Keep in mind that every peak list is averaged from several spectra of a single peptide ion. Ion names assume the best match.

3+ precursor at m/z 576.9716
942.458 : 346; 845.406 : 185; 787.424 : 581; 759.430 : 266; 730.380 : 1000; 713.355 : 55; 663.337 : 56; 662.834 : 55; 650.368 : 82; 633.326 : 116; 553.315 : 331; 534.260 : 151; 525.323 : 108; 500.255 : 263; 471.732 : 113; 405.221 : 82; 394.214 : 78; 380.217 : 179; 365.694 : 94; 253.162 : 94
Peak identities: 405.221 = y3+ +VMR, 534.260 = y4+ +E, 633.326 = y5+ +V, 730.380 = y6+ +P, 365.694 = y6++, 845.406 = y7+ +D, 942.458 = y8+ +P, 471.732 = y8++, 553.315 = b4+, 650.368 = b5+ +P, 787.424 = b6+ +H, 394.214 = b6++, 500.255 = b8++ +PD, 662.834 = b11++ +PVE, 713.355 = y6-NH3+, 253.162 = b2-NH3+, 525.323 = a4+, 759.430 = a6+, 663.337 = b11++ iso1
Likeliest peptide: IRPWPHPDPVEVMR
Confidence in the match: 99%
Elemental formula: C79H121N23O19S; Theoretical neutral mass: 1727.8930 Da; Explained intensity: 96%; Bond coverage: 8 of 13; Stretches of unproven order: I1-W4, V12-R14

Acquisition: The analysed material came from Zea mays. The peptide ions were fragmented by CID.